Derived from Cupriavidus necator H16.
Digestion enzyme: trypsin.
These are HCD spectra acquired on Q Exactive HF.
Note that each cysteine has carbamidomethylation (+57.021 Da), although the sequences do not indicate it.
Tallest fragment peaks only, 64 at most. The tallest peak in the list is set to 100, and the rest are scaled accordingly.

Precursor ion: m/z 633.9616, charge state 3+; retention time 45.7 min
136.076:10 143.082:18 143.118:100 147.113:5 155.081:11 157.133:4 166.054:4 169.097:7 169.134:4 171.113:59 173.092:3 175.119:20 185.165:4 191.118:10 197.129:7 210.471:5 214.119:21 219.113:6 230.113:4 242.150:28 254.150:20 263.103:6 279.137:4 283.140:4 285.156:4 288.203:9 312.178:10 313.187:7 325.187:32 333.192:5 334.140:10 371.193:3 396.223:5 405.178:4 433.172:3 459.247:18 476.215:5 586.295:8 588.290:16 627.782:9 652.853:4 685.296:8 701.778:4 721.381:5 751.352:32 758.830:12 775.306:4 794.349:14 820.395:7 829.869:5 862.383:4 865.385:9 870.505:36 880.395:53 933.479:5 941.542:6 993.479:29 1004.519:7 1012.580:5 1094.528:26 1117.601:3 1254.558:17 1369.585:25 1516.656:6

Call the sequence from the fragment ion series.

At charge 3+, a precursor m/z of 633.9616 gives a neutral mass of 1898.863 Da.

The y ladder begins at 19.018 (water plus a proton) and is read from the C-terminus:
y1 175.119: +156.101 = R
y2 312.178: +137.059 = H
y3 459.247: +147.069 = F
y4 588.290: +129.043 = E
y5 751.352: +163.062 = Y
y6 880.395: +129.043 = E
y7 993.479: +113.084 = L/I
y8 1094.528: +101.049 = T
y9 1254.558: +160.030 = C(+57.02)
y10 1369.585: +115.027 = D
y11 1516.656: +147.071 = F
From the last y ion to the whole peptide (MH+): 383.21 = an open gap

From a start of one proton (1.007), the b ions read from the N-terminal end:
b2 171.113: +170.106 = maybe A + V, or G + L/I; order not shown
b3 242.150: +71.037 = A
b4 313.187: +71.037 = A

Across the two ladders, b 313.187 to the complement of y 1516.656: 71.03 = A

These singly charged ions give only part of the sequence: (170.106 Da)AAAFDCTLEYEFHR. Mass does not tell L from I, so L stands for either.

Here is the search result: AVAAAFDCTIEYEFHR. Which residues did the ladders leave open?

AV accounts for the 170.106 gap (calc. 170.106).
Whole peptide: calculated 1898.862 Da, measured 1898.863.

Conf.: very strong, 99%
Peak annotations: {"y1+": 175.12, "y2+": 312.18, "y3+": 459.25, "y4+": 588.29, "y5+": 751.35, "y6+": 880.40, "y7+": 993.48, "y8+": 1094.53, "y9+": 1254.56, "y9++": 627.78, "y10+": 1369.59, "y10++": 685.30, "y11+": 1516.66, "y11++": 758.83, "y12++": 794.35, "y13++": 829.87, "y14++": 865.39, "b2+": 171.11, "b3+": 242.15, "b4+": 313.19, "y6-H2O+": 862.38, "a2+": 143.12, "int(AA)": 143.08, "int(AF-CO)": 191.12, "int(AAA)": 214.12, "int(AF)": 219.11, "int(FD)": 263.10, "int(AFD)": 334.14, "int(AAFD)": 405.18, "Y immonium": 136.08}